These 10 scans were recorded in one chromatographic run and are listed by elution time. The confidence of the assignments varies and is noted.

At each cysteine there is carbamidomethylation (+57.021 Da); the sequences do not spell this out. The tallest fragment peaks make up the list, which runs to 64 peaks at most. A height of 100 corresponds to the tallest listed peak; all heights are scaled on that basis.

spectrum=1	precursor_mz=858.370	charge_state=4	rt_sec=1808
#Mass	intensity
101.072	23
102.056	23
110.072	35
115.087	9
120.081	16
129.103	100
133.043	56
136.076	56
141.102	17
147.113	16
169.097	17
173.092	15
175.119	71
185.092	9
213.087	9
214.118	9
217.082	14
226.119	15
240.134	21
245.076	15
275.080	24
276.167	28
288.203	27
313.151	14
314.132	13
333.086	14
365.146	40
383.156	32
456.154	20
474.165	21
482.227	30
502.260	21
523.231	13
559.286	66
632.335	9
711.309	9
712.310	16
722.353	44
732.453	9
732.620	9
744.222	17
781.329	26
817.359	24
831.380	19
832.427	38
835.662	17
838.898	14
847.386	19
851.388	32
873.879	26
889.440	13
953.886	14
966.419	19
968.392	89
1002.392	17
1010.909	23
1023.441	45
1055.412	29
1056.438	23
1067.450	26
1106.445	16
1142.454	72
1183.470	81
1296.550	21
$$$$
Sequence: KKKDKDDDGGEDDDANCNLICGDEYGPETR selected as M+1
How sure: high
Modified residues: only the fixed ones
Calculated monoisotopic mass: 3428.4369 Da
Explained intensity: 50%
Observed mass: 3429.451 Da (M+1 peak)
Fragment matches:
immonium E: 102.06
b2^2+: 129.10
immonium C(cam): 133.04
immonium Y: 136.08
y1: 175.12
internal ED-CO: 217.08
internal ED: 245.08
internal NC: 275.08
y2: 276.17
internal CGD: 333.09
y4: 502.26
y5: 559.29
y6: 722.35
b14^2+: 781.33
y7: 851.39
b16^2+: 873.88
b17^2+: 953.89
y8: 966.42
b18-NH3^2+: 1002.39
b18^2+: 1010.91
y9: 1023.44
b19^2+: 1067.45
y10: 1183.47
y11: 1296.55

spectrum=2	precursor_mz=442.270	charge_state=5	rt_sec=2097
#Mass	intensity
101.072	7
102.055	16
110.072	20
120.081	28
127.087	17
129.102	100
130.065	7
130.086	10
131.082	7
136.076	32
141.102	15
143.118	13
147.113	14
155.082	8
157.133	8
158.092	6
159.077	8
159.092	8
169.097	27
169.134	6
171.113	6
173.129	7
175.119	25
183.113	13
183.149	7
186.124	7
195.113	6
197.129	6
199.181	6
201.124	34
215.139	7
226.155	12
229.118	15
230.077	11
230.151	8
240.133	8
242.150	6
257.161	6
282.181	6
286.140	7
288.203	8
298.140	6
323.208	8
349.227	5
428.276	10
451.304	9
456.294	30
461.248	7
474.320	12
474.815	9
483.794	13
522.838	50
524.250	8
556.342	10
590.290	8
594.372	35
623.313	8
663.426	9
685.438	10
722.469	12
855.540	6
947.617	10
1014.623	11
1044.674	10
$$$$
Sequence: LDLQ[Deamidated]KPSVPAIPPKKPRPPK
How sure: moderate
Alternative assignments: LDLQKPSVPAIPPKKPRPPK selected as M+1 (very low)
Observed mass: 2206.314 Da
Fragment matches for the leading candidate:
y1-H2O: 129.10
y1-NH3: 130.09
y1: 147.11
y3^2+: 171.11
a2: 201.12
y2-H2O: 226.16
b2: 229.12
internal PAI: 282.18
y3-H2O: 323.21
internal PPKK: 451.30
y9^2+: 522.84
y5: 594.37
y12^2+: 663.43
y6: 722.47
y8: 947.62
y9: 1044.67

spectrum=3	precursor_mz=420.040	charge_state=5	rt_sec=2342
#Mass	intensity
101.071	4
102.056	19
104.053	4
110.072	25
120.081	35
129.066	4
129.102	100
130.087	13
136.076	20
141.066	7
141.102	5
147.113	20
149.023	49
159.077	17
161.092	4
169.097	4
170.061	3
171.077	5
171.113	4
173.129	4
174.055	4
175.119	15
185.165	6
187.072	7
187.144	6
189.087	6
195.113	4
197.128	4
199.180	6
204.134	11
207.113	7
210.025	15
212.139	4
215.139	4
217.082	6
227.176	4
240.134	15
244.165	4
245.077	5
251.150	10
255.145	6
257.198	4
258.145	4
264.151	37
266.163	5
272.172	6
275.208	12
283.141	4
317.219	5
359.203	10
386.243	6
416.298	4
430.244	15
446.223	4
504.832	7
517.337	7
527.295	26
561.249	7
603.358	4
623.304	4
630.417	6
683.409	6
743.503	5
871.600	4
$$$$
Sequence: VKTSEDADELHKILLEKK
How sure: high
Modified residues: none
Calculated monoisotopic mass: 2095.1525 Da
Explained intensity: 34%
Observed mass: 2095.164 Da
Fragment matches:
immonium E: 102.06
immonium H: 110.07
y1-H2O: 129.10
y1-NH3: 130.09
y1: 147.11
y2-H2O: 257.20
y2: 275.21
y3-H2O: 386.24
y8^2+: 504.83
y4: 517.34
y5: 630.42
y11^2+: 683.41
y6: 743.50
y7: 871.60

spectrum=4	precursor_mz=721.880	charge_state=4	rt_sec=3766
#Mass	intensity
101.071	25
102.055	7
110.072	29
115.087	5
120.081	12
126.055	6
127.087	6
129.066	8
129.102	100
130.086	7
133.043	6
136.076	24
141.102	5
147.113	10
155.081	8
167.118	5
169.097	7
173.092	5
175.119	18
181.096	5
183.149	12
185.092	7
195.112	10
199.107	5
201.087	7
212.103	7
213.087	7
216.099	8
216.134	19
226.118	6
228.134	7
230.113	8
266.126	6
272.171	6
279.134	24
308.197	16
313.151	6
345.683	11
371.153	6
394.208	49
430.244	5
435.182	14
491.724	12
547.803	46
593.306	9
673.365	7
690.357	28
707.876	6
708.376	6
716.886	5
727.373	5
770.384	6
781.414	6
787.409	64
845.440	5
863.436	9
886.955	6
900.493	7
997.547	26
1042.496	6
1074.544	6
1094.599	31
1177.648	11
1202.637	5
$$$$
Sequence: VSKPSQLQAHTPASQ[Deamidated]QTPPLPPYASPR
How sure: low
Alternative assignments: VSKPSQLQAHTPASQQ[Deamidated]TPPLPPYASPR (very low)
Observed mass: 2883.491 Da
Fragment matches for the leading candidate:
immonium Q: 101.07
immonium H: 110.07
immonium Y: 136.08
internal PP-CO: 167.12
b2-H2O: 169.10
y1: 175.12
internal TP-H2O: 181.10
internal PS: 185.09
internal PP: 195.11
internal TP: 199.11
internal QT-H2O: 212.10
internal SQ: 216.10
internal SK: 216.13
internal QT: 230.11
y2: 272.17
internal PPL: 308.20
internal PSQ: 313.15
y6^2+: 345.68
y7^2+: 394.21
y4: 430.24
y10^2+: 547.80
y5: 593.31
b13^2+: 673.37
y6: 690.36
b14-H2O^2+: 707.88
b14-H2O^2+ isotope: 708.38
b14^2+: 716.89
y7: 787.41
b17-H2O^2+: 886.96
y8: 900.49
y9: 997.55
y10: 1094.60

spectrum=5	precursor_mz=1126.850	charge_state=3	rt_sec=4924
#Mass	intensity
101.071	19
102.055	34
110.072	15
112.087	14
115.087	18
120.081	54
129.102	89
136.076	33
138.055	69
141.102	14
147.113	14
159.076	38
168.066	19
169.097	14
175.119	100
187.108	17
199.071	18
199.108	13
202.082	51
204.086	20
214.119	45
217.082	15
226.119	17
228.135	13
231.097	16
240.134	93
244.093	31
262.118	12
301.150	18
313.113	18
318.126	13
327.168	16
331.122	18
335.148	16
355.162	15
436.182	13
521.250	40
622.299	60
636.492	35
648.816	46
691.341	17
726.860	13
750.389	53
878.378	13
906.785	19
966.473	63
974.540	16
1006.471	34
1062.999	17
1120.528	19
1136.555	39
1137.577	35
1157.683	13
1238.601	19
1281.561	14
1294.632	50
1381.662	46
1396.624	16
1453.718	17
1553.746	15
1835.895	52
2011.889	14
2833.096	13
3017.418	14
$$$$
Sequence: ASVNSETESSFN[Deamidated]INENTTASGTGLSEKTSVCR
How sure: moderate
Alternative assignments: ASVNSETESSFNINENTTASGTGLSEKTSVCR selected as M+1 (very low)
Observed mass: 3377.528 Da
Fragment matches for the leading candidate:
immonium E: 102.06
immonium R-NH3: 112.09
immonium F: 120.08
b2: 159.08
internal SV-H2O: 169.10
y1: 175.12
internal SV: 187.11
internal SE-H2O: 199.07
internal NS: 202.08
internal VN: 214.12
internal SE: 217.08
internal IN: 228.14
internal ET: 231.10
b3-H2O: 240.13
internal NE: 244.09
internal SVN: 301.15
internal NSE-H2O: 313.11
y2-NH3: 318.13
internal NSE: 331.12
y2: 335.15
b4-NH3: 355.16
y4: 521.25
y5: 622.30
y13^2+: 691.34
y14^2+: 726.86
y6: 750.39
y8: 966.47
y19^2+: 1006.47
y20^2+: 1063.00
y21^2+: 1120.53
y10: 1136.56
y12: 1294.63
y13: 1381.66
y15: 1553.75

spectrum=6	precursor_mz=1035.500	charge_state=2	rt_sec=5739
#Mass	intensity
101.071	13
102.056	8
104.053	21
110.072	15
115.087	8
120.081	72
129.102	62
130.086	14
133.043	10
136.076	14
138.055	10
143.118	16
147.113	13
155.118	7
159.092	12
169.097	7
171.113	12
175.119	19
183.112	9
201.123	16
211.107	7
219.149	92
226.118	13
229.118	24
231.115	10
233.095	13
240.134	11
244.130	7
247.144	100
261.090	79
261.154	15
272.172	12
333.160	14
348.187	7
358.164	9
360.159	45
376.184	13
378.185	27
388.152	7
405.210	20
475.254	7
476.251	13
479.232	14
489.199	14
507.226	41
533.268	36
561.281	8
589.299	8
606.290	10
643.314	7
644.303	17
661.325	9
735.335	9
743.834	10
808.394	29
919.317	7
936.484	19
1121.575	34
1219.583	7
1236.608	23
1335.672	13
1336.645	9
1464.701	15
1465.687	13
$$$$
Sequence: FVMEVEVDGQKFQGAGSNK
How sure: very high
Modified residues: none
Calculated monoisotopic mass: 2068.9888 Da
Explained intensity: 79%
Observed mass: 2068.985 Da
Fragment matches:
immonium Q: 101.07
immonium E: 102.06
immonium M: 104.05
immonium F: 120.08
y1-H2O: 129.10
y1-NH3: 130.09
y1: 147.11
internal EV-CO: 201.12
internal EV-H2O: 211.11
a2: 219.15
internal EV: 229.12
internal VM: 231.12
internal ME-CO: 233.10
y2-NH3: 244.13
b2: 247.14
internal ME: 261.09
y2: 261.15
y3: 348.19
internal EVE: 358.16
internal VME: 360.16
b3: 378.19
y4: 405.21
y5: 476.25
a4: 479.23
internal MEVE: 489.20
b4: 507.23
y6: 533.27
y11^2+: 561.28
b5: 606.29
y7-H2O: 643.31
y7-NH3: 644.30
y7: 661.33
b6: 735.34
y8: 808.39
y9: 936.48
y11: 1121.58
y12-NH3: 1219.58
y12: 1236.61
y13: 1335.67
y14: 1464.70

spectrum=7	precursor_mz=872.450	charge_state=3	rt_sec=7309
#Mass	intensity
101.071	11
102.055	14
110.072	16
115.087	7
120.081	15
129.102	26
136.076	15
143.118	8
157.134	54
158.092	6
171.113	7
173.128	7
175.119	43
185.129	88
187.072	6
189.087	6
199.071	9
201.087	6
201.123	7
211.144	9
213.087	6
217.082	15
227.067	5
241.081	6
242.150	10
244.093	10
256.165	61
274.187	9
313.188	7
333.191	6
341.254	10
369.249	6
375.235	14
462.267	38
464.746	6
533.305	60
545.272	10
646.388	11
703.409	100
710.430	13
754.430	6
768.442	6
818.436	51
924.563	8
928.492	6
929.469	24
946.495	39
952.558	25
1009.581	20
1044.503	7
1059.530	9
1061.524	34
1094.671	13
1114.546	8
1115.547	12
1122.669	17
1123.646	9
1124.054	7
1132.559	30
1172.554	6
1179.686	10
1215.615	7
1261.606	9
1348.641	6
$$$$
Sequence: LAALQGRLEGLGSSEADQDGLASTVR selected as M+1
How sure: high
Modified residues: none
Calculated monoisotopic mass: 2613.3358 Da
Explained intensity: 86%
Observed mass: 2614.328 Da (M+1 peak)
Fragment matches:
immonium Q: 101.07
immonium E: 102.06
internal GL-CO: 143.12
a2: 157.13
y1-NH3: 158.09
internal GL: 171.11
internal TV-CO: 173.13
y1: 175.12
b2: 185.13
internal EG: 187.07
internal ST: 189.09
internal SE-H2O: 199.07
internal EA: 201.09
internal TV: 201.12
internal SE: 217.08
internal LQ: 242.15
internal DQ: 244.09
b3: 256.17
y2: 274.19
internal ALQ: 313.19
a4: 341.25
b4: 369.25
y3: 375.24
y4: 462.27
y9-H2O^2+: 464.75
y5: 533.31
y6: 646.39
y7: 703.41
b7: 710.43
y8: 818.44
a9: 924.56
y9-H2O: 928.49
y9-NH3: 929.47
y9: 946.50
b9: 952.56
b10: 1009.58
y10-NH3: 1044.50
y21^2+: 1059.53
y10: 1061.52
a11: 1094.67
y11-H2O: 1114.55
y11-H2O isotope: 1115.55
b11: 1122.67
y11: 1132.56
b12: 1179.69
y24^2+: 1215.62
y12: 1261.61
y13: 1348.64

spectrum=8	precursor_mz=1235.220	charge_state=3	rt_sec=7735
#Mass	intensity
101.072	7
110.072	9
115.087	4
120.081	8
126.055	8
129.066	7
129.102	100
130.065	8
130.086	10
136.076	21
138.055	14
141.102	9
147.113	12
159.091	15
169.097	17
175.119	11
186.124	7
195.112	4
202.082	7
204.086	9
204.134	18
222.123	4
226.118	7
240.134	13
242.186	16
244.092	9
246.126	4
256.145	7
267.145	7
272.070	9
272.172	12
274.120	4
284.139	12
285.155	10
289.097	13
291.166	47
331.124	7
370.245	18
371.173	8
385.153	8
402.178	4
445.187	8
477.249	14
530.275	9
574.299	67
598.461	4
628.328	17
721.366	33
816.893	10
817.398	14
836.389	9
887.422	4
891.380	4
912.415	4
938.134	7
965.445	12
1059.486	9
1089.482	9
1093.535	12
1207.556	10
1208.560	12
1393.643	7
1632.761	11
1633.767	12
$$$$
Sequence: IKQCLEDSDAGASNEYDSSPAAWNKEDFPWSGK selected as M+1
How sure: high
Modified residues: only the fixed ones
Calculated monoisotopic mass: 3701.6216 Da
Explained intensity: 79%
Observed mass: 3702.638 Da (M+1 peak)
Fragment matches:
immonium Q: 101.07
immonium F: 120.08
internal AG: 129.07
y1-H2O: 129.10
y1-NH3: 130.09
immonium Y: 136.08
internal PA-CO: 141.10
y1: 147.11
immonium W: 159.09
internal PA: 169.10
y2-H2O: 186.12
internal SN: 202.08
y2: 204.13
internal PAA: 240.13
b2: 242.19
internal NE: 244.09
internal CL-CO: 246.13
internal PW-CO: 256.15
internal CL: 274.12
internal PW: 284.14
internal QC: 289.10
y3: 291.17
internal SNE: 331.12
b3: 370.25
internal PWS: 371.17
internal QCL: 402.18
y4: 477.25
b4: 530.28
y5: 574.30
y6: 721.37
y14^2+: 816.89
y14^2+ isotope: 817.40
y7: 836.39
b7: 887.42
b16^2+: 891.38
y8: 965.45
b9: 1089.48
y9: 1093.54
y10: 1207.56
y10 isotope: 1208.56
y11: 1393.64
y14: 1632.76
y14 isotope: 1633.77

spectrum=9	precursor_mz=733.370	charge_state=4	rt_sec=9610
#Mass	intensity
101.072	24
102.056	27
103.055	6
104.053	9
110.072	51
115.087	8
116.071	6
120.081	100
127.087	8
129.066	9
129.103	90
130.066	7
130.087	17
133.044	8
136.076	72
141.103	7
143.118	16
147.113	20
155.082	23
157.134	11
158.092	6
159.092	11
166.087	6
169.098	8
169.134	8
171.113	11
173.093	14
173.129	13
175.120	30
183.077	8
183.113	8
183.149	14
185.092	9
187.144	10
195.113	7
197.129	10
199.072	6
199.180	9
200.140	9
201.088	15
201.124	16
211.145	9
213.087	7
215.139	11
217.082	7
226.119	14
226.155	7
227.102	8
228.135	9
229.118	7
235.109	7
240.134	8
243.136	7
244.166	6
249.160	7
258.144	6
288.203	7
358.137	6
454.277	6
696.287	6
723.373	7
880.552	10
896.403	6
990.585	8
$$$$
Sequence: EALINHFNLMINKYFEDHQVQQAK
How sure: low
Observed mass: 2929.451 Da
Fragment matches:
immonium Q: 101.07
a1: 102.06
immonium M: 104.05
immonium H: 110.07
immonium F: 120.08
y1-H2O: 129.10
y1-NH3: 130.09
immonium Y: 136.08
y1: 147.11
a2: 173.09
b2-H2O: 183.08
y2-H2O: 200.14
b2: 201.09
y2-NH3: 201.12

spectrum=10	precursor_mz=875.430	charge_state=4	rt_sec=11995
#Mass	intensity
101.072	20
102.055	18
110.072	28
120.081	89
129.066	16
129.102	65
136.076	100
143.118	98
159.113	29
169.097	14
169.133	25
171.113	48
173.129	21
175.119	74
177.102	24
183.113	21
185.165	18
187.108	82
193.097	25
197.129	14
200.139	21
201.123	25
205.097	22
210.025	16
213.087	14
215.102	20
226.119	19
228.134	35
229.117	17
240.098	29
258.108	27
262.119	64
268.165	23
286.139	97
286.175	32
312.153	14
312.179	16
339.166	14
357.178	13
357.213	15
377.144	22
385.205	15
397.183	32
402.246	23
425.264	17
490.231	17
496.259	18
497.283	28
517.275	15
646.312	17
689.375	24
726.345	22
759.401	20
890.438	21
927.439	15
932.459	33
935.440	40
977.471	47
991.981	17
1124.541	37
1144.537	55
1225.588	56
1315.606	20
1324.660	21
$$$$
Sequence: GIDVEQVSVVIN[Deamidated]FDLPVDKDGNPDNETYLHR
How sure: low
Alternative assignments: GIDVEQ[Deamidated]VSVVINFDLPVDKDGNPDNETYLHR (very low)
Observed mass: 3497.691 Da
Fragment matches for the leading candidate:
immonium Q: 101.07
immonium E: 102.06
immonium H: 110.07
immonium F: 120.08
immonium Y: 136.08
a2: 143.12
b2: 171.11
y1: 175.12
internal VSV-H2O: 268.17
b3: 286.14
internal VSV: 286.18
internal PVD: 312.15
y2: 312.18
internal VEQ-H2O: 339.17
internal VEQ: 357.18
a4: 357.21
b4: 385.21
y3: 425.26
y5: 689.38
y7: 932.46
y16^2+: 935.44
y17^2+: 991.98
y9: 1144.54
y11: 1315.61

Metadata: Derived from Homo sapiens. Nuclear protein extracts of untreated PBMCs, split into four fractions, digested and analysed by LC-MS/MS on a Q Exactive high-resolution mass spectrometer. Sample details: material: peripheral blood mononuclear cells; treatment: untreated control; extract: nuclear proteins; method: Q Exactive LC-MS/MS. enzyme=trypsin. Precursors were fragmented using HCD.